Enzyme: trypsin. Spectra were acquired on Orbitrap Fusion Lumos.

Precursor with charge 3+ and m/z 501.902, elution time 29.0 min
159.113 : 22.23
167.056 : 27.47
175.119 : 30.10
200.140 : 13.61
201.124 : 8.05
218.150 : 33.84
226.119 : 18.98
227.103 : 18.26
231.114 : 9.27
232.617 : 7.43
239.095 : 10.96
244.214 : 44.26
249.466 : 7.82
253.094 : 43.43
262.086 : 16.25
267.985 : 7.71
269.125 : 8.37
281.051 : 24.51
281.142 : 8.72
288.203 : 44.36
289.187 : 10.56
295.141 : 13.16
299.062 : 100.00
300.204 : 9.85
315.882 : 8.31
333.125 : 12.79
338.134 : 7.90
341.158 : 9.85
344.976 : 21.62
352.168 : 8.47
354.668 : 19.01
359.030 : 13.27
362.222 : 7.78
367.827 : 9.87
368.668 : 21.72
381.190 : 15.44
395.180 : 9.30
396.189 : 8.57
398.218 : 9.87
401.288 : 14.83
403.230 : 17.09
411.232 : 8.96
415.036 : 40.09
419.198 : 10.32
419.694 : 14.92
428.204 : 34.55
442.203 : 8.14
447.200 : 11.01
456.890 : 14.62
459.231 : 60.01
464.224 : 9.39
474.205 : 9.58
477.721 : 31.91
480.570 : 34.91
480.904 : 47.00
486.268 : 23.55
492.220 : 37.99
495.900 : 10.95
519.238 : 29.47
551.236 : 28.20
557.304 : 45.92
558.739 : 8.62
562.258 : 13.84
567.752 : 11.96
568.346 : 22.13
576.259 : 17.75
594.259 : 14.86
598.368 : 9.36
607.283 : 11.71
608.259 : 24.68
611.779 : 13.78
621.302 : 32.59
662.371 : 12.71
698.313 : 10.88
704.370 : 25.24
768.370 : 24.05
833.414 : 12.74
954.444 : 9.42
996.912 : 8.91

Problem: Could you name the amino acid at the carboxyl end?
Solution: Lysine (K)

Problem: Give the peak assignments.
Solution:
200.140 → y2-H2O
201.124 → y2-NH3
218.150 → y2
231.114 → b4-NH3++
253.094 → b2
289.187 → y3
295.141 → b5-H2O++
333.125 → int(AM(+15.99)N)
368.668 → b6++
381.190 → b3
403.230 → y4
442.203 → b7++
477.721 → b8++
480.570 → p-CH4SO+++
480.904 → p-CH4SO+++ 13C
486.268 → y5-CH4SO
495.900 → p-H2O+++
551.236 → b9++
557.304 → y6-CH4SO
562.258 → y10++
607.283 → b5
608.259 → b10++
621.302 → y6
704.370 → y7-CH4SO
768.370 → y7
833.414 → y8-CH4SO

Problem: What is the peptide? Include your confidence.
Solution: HDKPEEFAM(+15.99)NAAK
Confidence: near certain
Could also be: nothing close

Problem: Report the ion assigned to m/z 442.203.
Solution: m/z 442.203: b7++, the first 7 residues (HDKPEEF), charge 2+.

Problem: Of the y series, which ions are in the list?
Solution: y2, y3, y4, y6, y7 and y10.

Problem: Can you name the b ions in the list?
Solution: b2, b3, b5, b6, b7, b8, b9 and b10.

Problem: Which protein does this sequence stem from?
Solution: Arp2/3 complex 34 kDa subunit (EHI_091250, C4M782), residues 101 to 113.